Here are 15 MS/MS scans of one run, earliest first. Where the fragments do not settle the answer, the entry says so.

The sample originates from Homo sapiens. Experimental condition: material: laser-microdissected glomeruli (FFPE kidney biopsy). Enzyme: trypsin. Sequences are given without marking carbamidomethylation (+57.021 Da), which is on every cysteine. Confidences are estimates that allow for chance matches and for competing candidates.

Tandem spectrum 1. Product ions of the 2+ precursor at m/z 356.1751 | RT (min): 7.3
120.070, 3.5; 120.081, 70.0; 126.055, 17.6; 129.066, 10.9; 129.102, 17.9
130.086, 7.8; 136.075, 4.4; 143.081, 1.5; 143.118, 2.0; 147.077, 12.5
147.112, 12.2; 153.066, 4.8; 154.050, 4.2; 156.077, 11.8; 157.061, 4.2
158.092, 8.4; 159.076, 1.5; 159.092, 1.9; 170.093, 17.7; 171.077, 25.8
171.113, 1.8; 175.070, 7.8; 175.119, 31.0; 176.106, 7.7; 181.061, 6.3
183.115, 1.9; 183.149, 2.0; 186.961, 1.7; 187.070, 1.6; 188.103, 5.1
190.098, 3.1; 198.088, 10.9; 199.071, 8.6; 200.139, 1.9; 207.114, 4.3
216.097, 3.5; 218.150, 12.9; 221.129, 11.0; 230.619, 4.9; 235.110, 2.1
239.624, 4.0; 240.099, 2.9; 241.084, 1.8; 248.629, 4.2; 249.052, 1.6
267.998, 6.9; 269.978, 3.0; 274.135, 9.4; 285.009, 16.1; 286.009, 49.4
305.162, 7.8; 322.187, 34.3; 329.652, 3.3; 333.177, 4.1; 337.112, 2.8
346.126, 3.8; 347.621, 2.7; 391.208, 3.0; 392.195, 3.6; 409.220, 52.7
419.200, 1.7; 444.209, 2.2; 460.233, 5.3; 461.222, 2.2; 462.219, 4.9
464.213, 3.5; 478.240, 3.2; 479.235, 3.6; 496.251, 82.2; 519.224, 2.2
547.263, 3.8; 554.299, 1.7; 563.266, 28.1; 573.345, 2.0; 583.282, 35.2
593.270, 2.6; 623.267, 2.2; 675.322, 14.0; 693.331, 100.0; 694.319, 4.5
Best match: no reliable match

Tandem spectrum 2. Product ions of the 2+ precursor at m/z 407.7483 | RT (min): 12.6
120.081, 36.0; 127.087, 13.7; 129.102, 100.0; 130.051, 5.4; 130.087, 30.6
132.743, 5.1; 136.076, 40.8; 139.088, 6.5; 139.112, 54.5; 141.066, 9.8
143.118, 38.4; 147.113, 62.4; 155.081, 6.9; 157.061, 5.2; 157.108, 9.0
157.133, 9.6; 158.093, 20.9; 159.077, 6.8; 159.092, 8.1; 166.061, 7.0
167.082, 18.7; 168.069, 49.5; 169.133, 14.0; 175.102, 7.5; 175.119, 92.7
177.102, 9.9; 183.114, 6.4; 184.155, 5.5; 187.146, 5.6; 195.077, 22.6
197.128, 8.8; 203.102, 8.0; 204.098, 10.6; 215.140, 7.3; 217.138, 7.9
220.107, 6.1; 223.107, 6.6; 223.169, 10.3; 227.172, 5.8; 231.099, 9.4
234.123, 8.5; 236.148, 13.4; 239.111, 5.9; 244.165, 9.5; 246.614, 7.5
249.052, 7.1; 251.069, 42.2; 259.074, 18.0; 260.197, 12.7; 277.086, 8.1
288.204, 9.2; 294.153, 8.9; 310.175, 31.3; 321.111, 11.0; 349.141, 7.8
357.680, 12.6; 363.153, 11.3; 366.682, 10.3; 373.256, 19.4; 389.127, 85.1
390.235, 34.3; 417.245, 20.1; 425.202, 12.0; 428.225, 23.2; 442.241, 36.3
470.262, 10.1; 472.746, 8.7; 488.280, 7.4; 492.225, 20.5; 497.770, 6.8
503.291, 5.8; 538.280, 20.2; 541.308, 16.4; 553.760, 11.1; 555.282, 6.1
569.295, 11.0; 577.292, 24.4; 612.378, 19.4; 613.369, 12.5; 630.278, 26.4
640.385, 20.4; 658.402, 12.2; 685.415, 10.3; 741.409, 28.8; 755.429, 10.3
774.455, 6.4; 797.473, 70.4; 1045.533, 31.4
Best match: RIGDVVR
Chance of being right: 50%
Not ruled out: RLGDVVR 5%; something else 45%
Marked peaks, taking the likeliest candidate: 175.119 [y1], 373.256 [y3], 488.280 [y4], 442.241 [b4], 541.308 [b5], 157.108 [y1-18], 158.093 [y1-17]

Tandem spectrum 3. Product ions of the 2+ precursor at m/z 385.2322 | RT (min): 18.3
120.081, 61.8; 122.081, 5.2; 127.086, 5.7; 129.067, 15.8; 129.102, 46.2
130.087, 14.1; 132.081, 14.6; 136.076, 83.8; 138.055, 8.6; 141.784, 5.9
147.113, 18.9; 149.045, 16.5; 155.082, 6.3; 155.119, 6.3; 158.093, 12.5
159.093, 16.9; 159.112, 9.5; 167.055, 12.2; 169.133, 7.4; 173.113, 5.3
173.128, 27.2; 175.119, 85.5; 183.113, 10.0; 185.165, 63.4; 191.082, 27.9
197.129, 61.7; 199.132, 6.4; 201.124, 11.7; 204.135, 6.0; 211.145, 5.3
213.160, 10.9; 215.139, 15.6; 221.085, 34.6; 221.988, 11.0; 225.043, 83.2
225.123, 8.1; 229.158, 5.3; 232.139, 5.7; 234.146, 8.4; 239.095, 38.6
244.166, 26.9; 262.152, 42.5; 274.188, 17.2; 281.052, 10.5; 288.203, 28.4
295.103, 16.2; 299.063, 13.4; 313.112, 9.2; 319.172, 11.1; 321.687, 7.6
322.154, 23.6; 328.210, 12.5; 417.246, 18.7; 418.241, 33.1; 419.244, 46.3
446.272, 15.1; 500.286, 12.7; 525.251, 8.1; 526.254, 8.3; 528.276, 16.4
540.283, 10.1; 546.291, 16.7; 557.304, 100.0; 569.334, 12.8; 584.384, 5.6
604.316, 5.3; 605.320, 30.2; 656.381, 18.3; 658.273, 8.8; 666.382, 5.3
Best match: LVGPEVR
Chance of being right: 70%
Not ruled out: something else 30%
Marked peaks: 175.119 [y1], 274.188 [y2], 500.286 [y4], 557.304 [y5], 656.381 [y6], 213.160 [b2], 158.093 [y1-17], 540.283 [y5-17], 185.165 [a2]

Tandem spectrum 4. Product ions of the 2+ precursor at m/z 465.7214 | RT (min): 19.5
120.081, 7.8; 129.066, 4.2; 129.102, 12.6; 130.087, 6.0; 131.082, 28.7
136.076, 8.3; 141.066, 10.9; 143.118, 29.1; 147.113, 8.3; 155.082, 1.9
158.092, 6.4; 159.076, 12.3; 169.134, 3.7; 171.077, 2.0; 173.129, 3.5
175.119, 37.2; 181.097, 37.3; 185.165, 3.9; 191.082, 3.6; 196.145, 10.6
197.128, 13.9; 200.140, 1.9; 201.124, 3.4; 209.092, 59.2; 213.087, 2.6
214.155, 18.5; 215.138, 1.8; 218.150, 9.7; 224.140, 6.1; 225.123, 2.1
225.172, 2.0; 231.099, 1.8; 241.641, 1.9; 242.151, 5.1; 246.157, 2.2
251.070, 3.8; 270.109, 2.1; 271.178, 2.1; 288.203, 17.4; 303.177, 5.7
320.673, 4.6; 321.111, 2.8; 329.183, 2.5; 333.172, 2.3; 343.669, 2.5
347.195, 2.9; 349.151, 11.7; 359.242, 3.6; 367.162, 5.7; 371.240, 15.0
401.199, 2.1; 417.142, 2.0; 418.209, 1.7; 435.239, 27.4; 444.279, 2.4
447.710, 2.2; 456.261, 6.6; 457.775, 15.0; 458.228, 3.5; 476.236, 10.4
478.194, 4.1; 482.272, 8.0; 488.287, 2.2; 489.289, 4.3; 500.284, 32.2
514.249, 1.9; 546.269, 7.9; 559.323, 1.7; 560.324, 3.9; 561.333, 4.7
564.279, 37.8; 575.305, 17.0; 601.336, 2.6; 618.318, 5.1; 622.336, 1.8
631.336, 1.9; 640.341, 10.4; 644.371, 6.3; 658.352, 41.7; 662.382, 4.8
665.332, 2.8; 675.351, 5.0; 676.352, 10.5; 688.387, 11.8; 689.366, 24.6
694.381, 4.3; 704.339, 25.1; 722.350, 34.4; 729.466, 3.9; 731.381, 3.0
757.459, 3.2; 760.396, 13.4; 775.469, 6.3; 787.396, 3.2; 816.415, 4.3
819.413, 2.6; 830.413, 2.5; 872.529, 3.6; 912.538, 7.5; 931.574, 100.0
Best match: (-17.03)-QPGTEM(+15.99)LR
Chance of being right: 99%
Marked peaks: 175.119 [y1], 288.203 [y2], 435.239 [y3], 564.279 [y4], 665.332 [y5], 333.172 [y5^2], 722.350 [y6], 819.413 [y7], 209.092 [b2], 367.162 [b4], 158.092 [y1-17], 271.178 [y2-17], 371.240 [y3-64], 418.209 [y3-17], 500.284 [y4-64], 546.269 [y4-18], 658.352 [y6-64], 704.339 [y6-18], 401.199 [y7-18^2], 191.082 [b2-18], 349.151 [b4-18], 478.194 [b5-18], 181.097 [a2]

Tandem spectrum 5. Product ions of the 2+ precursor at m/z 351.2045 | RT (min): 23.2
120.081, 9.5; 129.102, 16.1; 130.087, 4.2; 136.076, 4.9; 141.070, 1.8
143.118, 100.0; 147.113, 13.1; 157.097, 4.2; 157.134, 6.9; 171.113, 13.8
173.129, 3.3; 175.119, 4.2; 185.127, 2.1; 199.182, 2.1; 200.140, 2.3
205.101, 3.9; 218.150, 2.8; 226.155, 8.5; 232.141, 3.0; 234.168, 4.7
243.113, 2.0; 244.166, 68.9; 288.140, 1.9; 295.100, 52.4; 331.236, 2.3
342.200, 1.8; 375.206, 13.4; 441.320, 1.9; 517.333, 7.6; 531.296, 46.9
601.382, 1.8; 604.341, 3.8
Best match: GLGVMPK
Chance of being right: 85%
Not ruled out: something else 15%
Marked peaks: 147.113 [y1], 244.166 [y2], 375.206 [y3], 531.296 [y5], 171.113 [b2], 129.102 [y1-18], 130.087 [y1-17], 226.155 [y2-18], 143.118 [a2], 200.140 [a3], 342.200 [prec-18^2], 157.097 [GV internal], 288.140 [GVM internal]

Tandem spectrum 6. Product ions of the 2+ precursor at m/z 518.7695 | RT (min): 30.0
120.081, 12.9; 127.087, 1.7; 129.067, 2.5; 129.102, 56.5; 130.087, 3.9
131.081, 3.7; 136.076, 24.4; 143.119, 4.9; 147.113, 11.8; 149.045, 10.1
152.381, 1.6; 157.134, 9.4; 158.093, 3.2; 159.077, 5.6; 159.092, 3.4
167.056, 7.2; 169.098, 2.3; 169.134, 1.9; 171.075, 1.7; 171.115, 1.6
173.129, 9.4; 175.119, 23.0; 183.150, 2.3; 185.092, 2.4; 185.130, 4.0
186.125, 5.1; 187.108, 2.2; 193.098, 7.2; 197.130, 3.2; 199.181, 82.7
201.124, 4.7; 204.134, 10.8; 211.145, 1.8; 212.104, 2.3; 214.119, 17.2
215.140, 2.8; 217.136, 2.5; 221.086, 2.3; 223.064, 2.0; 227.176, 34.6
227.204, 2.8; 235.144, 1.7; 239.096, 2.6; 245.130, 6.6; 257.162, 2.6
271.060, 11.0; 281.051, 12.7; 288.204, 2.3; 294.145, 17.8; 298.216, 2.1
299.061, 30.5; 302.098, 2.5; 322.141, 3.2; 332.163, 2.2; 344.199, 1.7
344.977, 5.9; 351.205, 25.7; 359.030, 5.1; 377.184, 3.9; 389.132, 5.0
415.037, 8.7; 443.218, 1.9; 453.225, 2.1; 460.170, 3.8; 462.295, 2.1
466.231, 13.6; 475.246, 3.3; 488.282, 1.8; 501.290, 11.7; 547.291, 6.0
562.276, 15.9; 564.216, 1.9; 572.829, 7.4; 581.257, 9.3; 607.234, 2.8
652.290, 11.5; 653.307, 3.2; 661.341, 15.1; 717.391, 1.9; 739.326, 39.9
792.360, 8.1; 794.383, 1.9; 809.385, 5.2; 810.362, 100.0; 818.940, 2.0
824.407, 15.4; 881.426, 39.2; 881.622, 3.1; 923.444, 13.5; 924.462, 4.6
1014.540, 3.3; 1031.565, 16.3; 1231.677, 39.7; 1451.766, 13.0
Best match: LLASADDFGK
Chance of being right: 99%
Marked peaks: 147.113 [y1], 204.134 [y2], 351.205 [y3], 466.231 [y4], 581.257 [y5], 652.290 [y6], 739.326 [y7], 810.362 [y8], 923.444 [y9], 227.176 [b2], 298.216 [b3], 129.102 [y1-18], 130.087 [y1-17], 186.125 [y2-18], 187.108 [y2-17], 792.360 [y8-18], 453.225 [y9-18^2], 199.181 [a2], 302.098 [ADD internal], 389.132 [SADD internal], 120.081 [imm. F]

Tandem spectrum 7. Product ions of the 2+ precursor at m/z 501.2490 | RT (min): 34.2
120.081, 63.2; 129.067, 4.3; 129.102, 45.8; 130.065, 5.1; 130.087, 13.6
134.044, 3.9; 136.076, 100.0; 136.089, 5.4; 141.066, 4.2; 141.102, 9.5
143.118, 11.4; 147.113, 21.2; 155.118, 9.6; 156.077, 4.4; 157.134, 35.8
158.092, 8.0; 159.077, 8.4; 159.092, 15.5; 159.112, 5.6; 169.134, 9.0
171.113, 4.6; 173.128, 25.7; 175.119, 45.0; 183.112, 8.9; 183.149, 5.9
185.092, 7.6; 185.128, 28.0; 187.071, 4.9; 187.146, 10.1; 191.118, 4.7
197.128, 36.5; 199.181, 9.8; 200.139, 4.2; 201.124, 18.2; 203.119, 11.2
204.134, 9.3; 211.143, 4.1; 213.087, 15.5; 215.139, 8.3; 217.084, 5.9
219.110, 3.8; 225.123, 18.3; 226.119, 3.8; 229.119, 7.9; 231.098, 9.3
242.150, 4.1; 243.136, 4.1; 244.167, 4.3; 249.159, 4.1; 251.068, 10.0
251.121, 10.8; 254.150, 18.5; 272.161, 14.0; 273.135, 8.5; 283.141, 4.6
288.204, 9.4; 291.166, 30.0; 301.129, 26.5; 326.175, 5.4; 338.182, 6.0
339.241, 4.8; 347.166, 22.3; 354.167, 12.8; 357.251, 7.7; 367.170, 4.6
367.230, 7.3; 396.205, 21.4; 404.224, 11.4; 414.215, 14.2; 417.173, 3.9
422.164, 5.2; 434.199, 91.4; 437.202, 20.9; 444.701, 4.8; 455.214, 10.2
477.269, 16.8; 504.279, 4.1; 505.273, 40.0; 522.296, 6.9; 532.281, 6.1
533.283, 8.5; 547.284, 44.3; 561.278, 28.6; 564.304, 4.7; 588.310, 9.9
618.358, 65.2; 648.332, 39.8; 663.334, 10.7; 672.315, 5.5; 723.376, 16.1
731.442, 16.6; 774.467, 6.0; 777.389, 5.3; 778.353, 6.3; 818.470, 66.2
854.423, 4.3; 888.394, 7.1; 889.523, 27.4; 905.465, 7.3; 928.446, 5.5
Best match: (-17.03)-QLETLSGDR
Chance of being right: 99%
Marked peaks: 175.119 [y1], 347.166 [y3], 434.199 [y4], 547.284 [y5], 648.332 [y6], 225.123 [b2], 354.167 [b3], 455.214 [b4], 158.092 [y1-17], 417.173 [y4-17], 437.202 [b4-18], 197.128 [a2], 326.175 [a3]

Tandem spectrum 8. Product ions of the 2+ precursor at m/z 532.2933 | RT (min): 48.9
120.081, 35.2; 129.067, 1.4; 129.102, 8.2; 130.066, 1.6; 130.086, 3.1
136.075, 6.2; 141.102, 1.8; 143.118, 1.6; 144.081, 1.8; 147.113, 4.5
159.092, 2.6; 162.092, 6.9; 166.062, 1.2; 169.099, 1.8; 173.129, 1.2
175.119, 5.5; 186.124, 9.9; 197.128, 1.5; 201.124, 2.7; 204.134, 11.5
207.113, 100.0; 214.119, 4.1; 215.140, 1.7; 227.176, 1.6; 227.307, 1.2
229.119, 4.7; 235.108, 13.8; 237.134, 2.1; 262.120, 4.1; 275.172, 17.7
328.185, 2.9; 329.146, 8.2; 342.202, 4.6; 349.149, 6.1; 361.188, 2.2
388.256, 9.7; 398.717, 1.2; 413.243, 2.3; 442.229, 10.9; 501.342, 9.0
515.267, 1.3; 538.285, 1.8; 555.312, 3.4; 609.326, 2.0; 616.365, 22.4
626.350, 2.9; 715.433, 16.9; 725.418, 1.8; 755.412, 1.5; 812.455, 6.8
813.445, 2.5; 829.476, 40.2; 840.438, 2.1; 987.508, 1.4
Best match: SFNVDLLAGK
Chance of being right: 99%
Marked peaks: 147.113 [y1], 204.134 [y2], 275.172 [y3], 388.256 [y4], 501.342 [y5], 616.365 [y6], 715.433 [y7], 829.476 [y8], 235.108 [b2], 349.149 [b3], 129.102 [y1-18], 130.086 [y1-17], 186.124 [y2-18], 812.455 [y8-17], 207.113 [a2], 129.067 [AG internal], 201.124 [DL-28 internal], 214.119 [NV internal], 227.176 [LL internal], 229.119 [DL internal], 262.120 [FN internal], 328.185 [VDL internal], 329.146 [NVD internal], 342.202 [DLL internal], 361.188 [FNV internal], 413.243 [DLLA internal], 442.229 [NVDL internal], 120.081 [imm. F]

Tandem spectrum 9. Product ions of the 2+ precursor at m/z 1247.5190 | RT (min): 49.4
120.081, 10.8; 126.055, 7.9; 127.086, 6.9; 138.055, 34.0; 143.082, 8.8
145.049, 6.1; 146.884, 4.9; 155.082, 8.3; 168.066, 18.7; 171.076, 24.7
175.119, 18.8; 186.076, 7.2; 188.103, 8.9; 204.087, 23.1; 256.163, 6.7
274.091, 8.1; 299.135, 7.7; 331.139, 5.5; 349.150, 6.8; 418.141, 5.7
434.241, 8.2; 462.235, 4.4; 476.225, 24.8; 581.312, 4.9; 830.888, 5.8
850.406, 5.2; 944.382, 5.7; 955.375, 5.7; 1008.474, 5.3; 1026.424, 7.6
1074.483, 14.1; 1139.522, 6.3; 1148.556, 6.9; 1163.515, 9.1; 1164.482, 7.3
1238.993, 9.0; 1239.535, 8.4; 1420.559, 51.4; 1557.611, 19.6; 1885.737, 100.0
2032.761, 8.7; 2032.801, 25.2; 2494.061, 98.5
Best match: GFSGIFPACHPCHACFGDWDR
Chance of being right: 90%
Marked peaks: 175.119 [y1], 476.225 [y3], 955.375 [y7], 1420.559 [y11], 1557.611 [y12], 1885.737 [y15], 2032.801 [y16], 349.150 [b4], 462.235 [b5], 1074.483 [b10], 331.139 [b4-18], 434.241 [a5], 1238.993 [prec-17^2], 120.081 [imm. F]

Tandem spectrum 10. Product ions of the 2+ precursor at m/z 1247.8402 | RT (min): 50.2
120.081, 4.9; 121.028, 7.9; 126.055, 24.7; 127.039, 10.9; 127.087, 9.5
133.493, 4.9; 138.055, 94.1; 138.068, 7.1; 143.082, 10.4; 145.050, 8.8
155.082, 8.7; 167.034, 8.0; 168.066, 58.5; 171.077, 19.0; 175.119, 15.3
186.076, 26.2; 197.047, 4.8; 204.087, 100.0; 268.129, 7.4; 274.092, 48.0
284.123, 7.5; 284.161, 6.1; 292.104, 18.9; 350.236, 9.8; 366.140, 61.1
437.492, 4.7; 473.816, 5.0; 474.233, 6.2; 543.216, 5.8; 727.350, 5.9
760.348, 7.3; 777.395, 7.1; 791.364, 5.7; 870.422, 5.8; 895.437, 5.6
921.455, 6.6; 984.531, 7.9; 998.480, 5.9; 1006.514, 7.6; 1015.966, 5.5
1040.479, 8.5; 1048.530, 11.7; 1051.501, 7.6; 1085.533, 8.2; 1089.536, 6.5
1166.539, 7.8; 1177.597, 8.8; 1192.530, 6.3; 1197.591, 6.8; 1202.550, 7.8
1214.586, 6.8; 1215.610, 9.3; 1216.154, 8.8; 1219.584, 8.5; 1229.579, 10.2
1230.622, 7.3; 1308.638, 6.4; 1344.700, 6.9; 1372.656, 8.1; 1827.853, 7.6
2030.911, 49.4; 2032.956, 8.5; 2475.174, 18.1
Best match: no reliable match

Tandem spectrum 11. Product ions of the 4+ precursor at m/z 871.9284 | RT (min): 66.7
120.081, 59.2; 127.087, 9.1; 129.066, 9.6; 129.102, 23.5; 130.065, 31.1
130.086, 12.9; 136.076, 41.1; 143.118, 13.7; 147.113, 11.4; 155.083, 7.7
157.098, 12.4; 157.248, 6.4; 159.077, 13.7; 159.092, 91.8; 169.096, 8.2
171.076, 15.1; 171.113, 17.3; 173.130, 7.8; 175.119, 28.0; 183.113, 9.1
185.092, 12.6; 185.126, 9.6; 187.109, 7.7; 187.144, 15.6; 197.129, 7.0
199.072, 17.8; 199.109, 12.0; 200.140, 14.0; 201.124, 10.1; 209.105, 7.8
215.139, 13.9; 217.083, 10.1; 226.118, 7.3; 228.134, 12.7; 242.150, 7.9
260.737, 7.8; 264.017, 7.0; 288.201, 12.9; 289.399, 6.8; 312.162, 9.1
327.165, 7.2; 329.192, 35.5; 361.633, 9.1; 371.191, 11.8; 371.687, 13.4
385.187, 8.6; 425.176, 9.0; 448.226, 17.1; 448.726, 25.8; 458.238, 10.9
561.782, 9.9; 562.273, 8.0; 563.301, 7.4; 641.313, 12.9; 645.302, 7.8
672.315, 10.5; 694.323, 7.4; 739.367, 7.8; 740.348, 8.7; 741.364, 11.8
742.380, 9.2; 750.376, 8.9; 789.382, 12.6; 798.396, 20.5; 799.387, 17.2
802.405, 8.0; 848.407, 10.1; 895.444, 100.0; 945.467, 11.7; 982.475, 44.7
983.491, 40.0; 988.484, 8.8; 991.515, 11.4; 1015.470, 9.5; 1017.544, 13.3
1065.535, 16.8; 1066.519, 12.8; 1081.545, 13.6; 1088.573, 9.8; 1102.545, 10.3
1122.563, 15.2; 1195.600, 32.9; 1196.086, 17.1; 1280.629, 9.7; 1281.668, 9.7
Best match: ESLPTSPPWTPGASRPPSSLDGWVSPGPWEPGR
Chance of being right: 90%
Marked peaks: 175.119 [y1], 329.192 [y3], 458.238 [y4], 741.364 [y6], 371.191 [y6^2], 798.396 [y7], 895.444 [y8], 448.226 [y8^2], 982.475 [y9], 1081.545 [y10], 217.083 [b2], 199.072 [b2-18], 226.118 [PGA internal], 327.165 [TPGA internal], 385.187 [PWT internal], 159.092 [imm. W]

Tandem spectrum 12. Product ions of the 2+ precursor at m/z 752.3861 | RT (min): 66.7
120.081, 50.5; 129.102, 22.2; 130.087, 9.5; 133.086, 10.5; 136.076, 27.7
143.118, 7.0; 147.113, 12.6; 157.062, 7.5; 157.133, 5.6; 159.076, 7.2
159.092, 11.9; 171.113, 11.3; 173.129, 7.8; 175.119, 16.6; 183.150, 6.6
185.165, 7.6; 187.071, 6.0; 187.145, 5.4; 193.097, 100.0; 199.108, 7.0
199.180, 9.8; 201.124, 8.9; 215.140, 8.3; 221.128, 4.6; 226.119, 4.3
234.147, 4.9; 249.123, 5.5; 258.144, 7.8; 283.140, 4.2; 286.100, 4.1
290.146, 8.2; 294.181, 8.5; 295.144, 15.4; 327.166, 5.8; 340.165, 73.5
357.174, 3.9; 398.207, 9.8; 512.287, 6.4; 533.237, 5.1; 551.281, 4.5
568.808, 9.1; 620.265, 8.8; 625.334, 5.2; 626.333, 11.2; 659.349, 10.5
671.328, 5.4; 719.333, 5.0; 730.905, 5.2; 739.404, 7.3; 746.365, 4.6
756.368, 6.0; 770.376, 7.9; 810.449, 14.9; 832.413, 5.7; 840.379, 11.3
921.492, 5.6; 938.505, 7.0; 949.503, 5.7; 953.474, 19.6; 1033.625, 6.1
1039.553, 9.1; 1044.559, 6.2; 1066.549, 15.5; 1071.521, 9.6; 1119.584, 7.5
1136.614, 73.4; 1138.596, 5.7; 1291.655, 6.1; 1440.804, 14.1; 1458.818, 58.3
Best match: unknown

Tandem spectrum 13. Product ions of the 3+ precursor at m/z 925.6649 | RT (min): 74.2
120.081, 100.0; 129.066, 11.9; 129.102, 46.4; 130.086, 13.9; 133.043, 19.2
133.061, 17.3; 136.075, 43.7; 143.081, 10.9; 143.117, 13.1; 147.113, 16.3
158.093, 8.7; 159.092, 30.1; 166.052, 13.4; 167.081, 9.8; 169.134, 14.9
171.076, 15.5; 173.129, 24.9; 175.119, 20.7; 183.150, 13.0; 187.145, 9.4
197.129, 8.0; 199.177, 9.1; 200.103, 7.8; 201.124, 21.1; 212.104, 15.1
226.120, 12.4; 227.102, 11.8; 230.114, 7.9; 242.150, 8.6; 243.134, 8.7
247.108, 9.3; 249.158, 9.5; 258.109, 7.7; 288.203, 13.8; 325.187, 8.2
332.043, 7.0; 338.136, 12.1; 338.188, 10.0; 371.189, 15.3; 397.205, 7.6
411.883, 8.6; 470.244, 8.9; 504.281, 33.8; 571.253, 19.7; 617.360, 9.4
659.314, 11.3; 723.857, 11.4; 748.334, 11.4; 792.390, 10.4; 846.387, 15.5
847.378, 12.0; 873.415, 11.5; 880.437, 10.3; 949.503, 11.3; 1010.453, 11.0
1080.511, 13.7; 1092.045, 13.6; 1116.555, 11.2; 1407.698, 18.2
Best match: unassigned

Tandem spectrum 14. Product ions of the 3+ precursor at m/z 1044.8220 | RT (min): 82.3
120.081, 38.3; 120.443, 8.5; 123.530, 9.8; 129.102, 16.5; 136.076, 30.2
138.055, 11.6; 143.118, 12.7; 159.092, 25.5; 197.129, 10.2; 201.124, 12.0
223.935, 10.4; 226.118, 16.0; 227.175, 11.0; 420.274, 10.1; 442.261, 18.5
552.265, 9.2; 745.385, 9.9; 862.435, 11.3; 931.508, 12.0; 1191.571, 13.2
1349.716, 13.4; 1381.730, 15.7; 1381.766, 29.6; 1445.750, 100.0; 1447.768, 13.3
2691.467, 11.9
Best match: unassigned

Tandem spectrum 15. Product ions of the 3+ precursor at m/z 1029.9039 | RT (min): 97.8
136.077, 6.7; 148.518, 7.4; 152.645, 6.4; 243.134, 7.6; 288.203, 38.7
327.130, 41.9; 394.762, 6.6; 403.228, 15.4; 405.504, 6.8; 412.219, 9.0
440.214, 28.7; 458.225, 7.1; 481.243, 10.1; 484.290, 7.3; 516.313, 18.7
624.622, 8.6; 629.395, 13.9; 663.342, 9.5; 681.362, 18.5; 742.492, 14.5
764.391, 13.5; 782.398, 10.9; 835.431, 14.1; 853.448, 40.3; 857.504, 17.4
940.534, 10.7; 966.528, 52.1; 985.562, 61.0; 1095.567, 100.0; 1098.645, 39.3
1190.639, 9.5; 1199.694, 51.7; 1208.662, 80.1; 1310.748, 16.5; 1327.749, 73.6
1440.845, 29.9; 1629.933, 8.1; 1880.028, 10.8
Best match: LTHESLTALEIPNDLLQTIQDLILDLR
Chance of being right: 99%
Marked peaks: 288.203 [y2], 403.228 [y3], 516.313 [y4], 629.395 [y5], 742.492 [y6], 857.504 [y7], 985.562 [y8], 1098.645 [y9], 1199.694 [y10], 1327.749 [y11], 1440.845 [y12], 1880.028 [y16], 940.534 [y16^2], 481.243 [b4], 681.362 [b6], 782.398 [b7], 853.448 [b8], 966.528 [b9], 1095.567 [b10], 1208.662 [b11], 484.290 [y8-18^2], 1310.748 [y11-17], 663.342 [b6-18], 764.391 [b7-18], 835.431 [b8-18], 1190.639 [b11-18], 243.134 [LE internal], 327.130 [PND internal], 440.214 [IPND internal], 458.225 [TIQD internal]